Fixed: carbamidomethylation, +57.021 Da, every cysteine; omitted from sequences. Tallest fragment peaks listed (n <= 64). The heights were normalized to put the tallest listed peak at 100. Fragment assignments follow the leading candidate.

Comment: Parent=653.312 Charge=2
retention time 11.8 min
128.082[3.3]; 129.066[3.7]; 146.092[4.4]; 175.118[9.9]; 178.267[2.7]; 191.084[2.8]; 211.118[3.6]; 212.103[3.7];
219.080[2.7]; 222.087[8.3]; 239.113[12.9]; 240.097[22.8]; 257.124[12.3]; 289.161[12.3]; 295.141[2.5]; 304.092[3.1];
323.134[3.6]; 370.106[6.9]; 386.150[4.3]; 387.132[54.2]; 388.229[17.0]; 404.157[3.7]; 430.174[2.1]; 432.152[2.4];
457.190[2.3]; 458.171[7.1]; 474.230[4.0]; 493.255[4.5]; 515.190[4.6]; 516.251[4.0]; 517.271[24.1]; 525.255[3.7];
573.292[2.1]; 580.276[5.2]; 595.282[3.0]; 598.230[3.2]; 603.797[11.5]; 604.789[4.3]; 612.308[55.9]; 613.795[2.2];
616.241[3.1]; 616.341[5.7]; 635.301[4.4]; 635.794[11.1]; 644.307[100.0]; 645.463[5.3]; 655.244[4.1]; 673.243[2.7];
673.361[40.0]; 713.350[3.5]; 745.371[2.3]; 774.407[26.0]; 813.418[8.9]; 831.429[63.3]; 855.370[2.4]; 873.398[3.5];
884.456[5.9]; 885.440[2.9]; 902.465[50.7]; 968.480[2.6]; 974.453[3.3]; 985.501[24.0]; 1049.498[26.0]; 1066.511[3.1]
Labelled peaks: 644.31 is precursor-H2O++; 831.43 is y8; 387.13 is b3-NH3; 902.47 is y9; 673.36 is y6; 1049.50 is y10; 774.41 is y7; 517.27 is y4; 985.50 is y10-CH4SO; 240.10 is b2-NH3; 388.23 is y3; 239.11 is b2-H2O; 257.12 is b2; 289.16 is y2; 175.12 is y1; 813.42 is y8-H2O; 458.17 is b4-NH3; 884.46 is y9-H2O; 616.34 is y5; 580.28 is y11-H2O++; 515.19 is b5-NH3; 493.26 is y10-CH4SO++; 386.15 is b3-H2O; 516.25 is y10-H2O++; 404.16 is b3; 129.07 is int(AG); 525.26 is y10++; 616.24 is b6-NH3; 885.44 is y9-NH3; 191.08 is int(M(+15.99)A-CO); 219.08 is int(M(+15.99)A); 457.19 is b4-H2O
Sequence: QQM(+15.99)AGTGVEVNR (prob. 0.99)
Molecular formula: C51H88N18O20S
Explained intensity: 76%
Backbone bonds with an ion: 10 of 11
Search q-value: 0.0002

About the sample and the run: Peptides were produced with trypsin as the protease. Acquisition: HCD on LTQ Orbitrap.